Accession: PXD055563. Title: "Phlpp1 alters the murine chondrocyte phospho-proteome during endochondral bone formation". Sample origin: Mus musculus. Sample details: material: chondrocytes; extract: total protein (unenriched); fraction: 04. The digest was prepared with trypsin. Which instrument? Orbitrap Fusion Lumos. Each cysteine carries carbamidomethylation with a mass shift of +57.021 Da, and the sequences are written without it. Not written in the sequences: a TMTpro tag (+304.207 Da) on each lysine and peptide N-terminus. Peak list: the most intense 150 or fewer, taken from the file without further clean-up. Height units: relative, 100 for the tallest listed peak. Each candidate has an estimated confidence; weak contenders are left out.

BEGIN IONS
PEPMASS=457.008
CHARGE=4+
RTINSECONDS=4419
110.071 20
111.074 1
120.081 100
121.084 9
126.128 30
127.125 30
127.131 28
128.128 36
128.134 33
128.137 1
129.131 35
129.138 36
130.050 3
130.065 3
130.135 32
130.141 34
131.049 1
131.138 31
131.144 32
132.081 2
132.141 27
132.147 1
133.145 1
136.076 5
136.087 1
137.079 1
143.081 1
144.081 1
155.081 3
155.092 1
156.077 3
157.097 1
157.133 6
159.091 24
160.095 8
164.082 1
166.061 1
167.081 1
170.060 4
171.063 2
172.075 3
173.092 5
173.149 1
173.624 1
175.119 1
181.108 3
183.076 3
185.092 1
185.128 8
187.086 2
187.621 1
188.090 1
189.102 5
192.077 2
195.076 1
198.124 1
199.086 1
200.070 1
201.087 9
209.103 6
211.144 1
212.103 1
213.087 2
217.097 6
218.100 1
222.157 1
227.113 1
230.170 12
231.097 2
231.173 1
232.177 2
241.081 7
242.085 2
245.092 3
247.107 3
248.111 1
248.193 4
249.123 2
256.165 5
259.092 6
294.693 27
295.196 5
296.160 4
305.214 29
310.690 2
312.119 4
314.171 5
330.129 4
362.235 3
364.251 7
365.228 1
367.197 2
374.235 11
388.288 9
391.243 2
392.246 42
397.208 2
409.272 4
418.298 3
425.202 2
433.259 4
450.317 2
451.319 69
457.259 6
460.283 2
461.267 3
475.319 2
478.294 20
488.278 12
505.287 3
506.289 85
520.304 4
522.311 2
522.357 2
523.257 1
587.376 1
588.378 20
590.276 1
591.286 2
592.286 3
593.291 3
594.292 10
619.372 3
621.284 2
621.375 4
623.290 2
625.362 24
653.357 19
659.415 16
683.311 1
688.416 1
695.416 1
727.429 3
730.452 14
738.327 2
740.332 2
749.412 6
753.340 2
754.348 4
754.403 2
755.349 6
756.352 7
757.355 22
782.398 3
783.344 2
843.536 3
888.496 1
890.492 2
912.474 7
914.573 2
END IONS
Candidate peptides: {"SNFEEALAAHK": "almost certain, 99%"}
Calculated monoisotopic mass: 1824.0027 Da
Share of listed intensity explained: 77%
Protein: Protein disulfide-isomerase (P4hb, P09103)
Marked peaks:
  451.319 y1
  588.378 y2
  294.693 y2++
  659.415 y3
  730.452 y4
  843.536 y5
  914.573 y6
  522.311 y7++
  392.246 b1
  506.289 b2
  653.357 b3
  782.398 b4
  488.278 b2-H2O
  364.251 a1
  478.294 a2
  625.362 a3
  754.403 a4
  143.081 int(AA)
  157.133 int(AL-CO)
  173.092 int(EA-CO)
  181.108 int(AH-CO)
  183.076 int(EA-H2O)
  185.128 int(AL)
  201.087 int(EA)
  209.103 int(AH)
  231.097 int(EE-CO)
  241.081 int(EE-H2O)
  256.165 int(ALA)
  259.092 int(EE)
  296.160 int(EAL-H2O)
  312.119 int(EEA-H2O)
  314.171 int(EAL)
  330.129 int(EEA)
  110.071 imm. H
  120.081 imm. F
  305.214 intact tag
  126.128 reporter ion
  127.125 reporter ion
  127.131 reporter ion
  128.128 reporter ion
  128.134 reporter ion
  128.137 reporter ion
  129.131 reporter ion
  129.138 reporter ion
  130.135 reporter ion
  130.141 reporter ion
  131.138 reporter ion
  131.144 reporter ion
  132.141 reporter ion
  132.147 reporter ion
  133.145 reporter ion
  111.074 imm. H isotope
  121.084 imm. F isotope
  242.085 int(EE-H2O) isotope
  295.196 y2++ isotope